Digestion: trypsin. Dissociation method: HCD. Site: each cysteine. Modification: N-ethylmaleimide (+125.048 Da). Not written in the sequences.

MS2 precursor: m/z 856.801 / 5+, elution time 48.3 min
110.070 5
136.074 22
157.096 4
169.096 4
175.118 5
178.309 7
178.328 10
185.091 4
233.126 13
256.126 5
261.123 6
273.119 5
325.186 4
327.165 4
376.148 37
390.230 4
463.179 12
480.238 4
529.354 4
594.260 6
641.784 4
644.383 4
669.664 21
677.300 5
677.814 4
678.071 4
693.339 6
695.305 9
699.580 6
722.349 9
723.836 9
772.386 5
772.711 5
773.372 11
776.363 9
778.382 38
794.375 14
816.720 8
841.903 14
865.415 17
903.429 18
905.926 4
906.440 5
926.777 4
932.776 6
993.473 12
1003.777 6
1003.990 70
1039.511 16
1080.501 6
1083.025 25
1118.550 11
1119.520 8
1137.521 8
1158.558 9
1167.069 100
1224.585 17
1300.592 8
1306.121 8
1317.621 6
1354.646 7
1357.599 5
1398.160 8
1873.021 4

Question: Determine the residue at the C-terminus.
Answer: Arginine (R).

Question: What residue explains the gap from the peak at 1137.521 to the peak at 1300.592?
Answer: The two peaks differ by 163.071; this matches tyrosine (Y), residue mass 163.063.

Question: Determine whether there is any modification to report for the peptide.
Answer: No, none to report.

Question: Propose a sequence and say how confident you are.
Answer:
1. AQHEQTVAQSGYGQSPYDPASAPVQHVETAGEGEEDVVRR - confident, 99%

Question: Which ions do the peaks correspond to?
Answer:
175.118: y1
529.354: y4
644.383: y5
480.238: y8++
1317.621: y12
723.836: y13++
773.372: y14++
841.903: y15++
905.926: y16++
1003.990: y18++
669.664: y18+++
1039.511: y19++
693.339: y19+++
1083.025: y20++
722.349: y20+++
1118.550: y21++
1167.069: y22++
778.382: y22+++
1224.585: y23++
816.720: y23+++
1306.121: y24++
1354.646: y25++
903.429: y25+++
1398.160: y26++
594.260: b5
695.305: b6
794.375: b7
865.415: b8
993.473: b9
1080.501: b10
1137.521: b11
1300.592: b12
1357.599: b13
1158.558: y22-NH3++
677.300: b6-H2O
776.363: b7-H2O
1119.520: b11-H2O
641.784: b12-H2O++
157.096: int. SP-CO
169.096: int. PA
185.091: int. SP
233.126: int. PY-CO
256.126: int. PAS
261.123: int. PY
273.119: int. QSG
325.186: int. PVQ
327.165: int. PASA
376.148: int. PYD
463.179: int. SPYD
110.070: H immonium
136.074: Y immonium

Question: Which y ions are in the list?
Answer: y1, y4, y5, y8, y12, y13, y14, y15, y16, y18, y19, y20, y21, y22, y23, y24, y25 and y26.

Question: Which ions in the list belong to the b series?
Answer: b5, b6, b7, b8, b9, b10, b11, b12 and b13.

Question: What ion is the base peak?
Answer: Identity of m/z 1167.069: y22++ - the last 22 residues (PASAPVQHVETAGEGEEDVVRR), charge 2+.